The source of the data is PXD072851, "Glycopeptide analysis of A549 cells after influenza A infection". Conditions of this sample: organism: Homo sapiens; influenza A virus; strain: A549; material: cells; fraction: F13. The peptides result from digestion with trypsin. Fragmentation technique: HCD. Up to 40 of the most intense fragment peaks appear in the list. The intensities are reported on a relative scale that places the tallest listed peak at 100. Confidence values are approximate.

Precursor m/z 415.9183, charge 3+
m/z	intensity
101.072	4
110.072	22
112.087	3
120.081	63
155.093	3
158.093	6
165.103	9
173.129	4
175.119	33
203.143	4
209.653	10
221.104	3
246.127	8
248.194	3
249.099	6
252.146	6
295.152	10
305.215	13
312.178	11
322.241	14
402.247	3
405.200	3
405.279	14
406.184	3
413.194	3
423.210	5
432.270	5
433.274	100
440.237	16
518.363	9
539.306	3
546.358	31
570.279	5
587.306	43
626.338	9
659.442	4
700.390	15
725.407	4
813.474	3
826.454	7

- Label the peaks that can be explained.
  175.119 (y1 +R); 312.178 (y2 +H); 440.237 (y3 +Q); 587.306 (y4 +F); 700.390 (y5 +L); 813.474 (y6 +I); 433.274 (b1 +(+304.21)-Q); 546.358 (b2 +I); 659.442 (b3 +L); 158.093 (y1-NH3); 295.152 (y2-NH3); 423.210 (y3-NH3); 570.279 (y4-NH3); 405.279 (a1); 518.363 (a2); 413.194 (internal FQH); 101.072 (immonium Q); 110.072 (immonium H); 112.087 (immonium R-NH3); 120.081 (immonium F); 305.215 (tag ion)

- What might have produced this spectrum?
  (+304.21)-QILFQHR, probability 0.99

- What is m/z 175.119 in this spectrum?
  The signal at m/z 175.119 corresponds to y1, namely the last residue (R), charge 1+.

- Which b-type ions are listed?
  b1, b2 and b3.

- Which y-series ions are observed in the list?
  y1, y2, y3, y4, y5 and y6.

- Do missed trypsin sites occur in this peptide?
  It has none.